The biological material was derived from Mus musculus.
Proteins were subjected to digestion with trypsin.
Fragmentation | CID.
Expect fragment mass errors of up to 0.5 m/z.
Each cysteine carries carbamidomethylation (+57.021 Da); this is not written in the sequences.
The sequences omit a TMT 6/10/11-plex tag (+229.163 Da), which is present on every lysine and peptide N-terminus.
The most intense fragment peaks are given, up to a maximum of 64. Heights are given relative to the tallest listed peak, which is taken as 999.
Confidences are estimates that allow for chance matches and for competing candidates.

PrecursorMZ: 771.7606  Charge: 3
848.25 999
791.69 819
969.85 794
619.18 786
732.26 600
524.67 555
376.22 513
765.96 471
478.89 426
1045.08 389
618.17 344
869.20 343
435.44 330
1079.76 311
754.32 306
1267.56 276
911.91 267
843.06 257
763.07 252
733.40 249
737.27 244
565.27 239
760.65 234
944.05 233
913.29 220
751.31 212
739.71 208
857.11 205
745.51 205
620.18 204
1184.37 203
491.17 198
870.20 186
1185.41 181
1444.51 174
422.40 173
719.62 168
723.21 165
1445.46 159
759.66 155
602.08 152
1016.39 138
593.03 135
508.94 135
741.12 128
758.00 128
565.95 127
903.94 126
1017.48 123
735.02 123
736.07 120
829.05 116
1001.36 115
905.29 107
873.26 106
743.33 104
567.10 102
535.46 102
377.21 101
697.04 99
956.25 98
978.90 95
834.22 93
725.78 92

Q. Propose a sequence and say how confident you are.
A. DICPQILDLFHLQDK, probability 0.99

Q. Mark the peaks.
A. 376.22 y1 | 377.21 y1 13C | 435.44 y5²⁺ | 491.17 y2 | 535.46 b7²⁺ | 565.27 y7²⁺ | 593.03 b8²⁺ | 602.08 y3-NH3 | 618.17 b3 | 619.18 y3 | 620.18 y3 13C | 723.21 b10²⁺ | 732.26 y4 | 733.40 y4 13C | 765.96 precursor-H2O³⁺ | 791.69 b11²⁺ | 848.25 y12²⁺ or b12²⁺ | 869.20 y5 | 870.20 y5 13C | 911.91 b13²⁺ | 956.25 b6 | 969.85 b14²⁺ | 1016.39 y6 | 1184.37 b8 | 1185.41 b8 13C | 1444.51 b10 | 1445.46 b10 13C

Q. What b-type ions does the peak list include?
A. b3, b6, b7, b8, b10, b11, b13 and b14.

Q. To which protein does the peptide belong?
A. Transport and Golgi organization protein 6 homolog (Tango6, Q8C3S2), residues 378 to 392.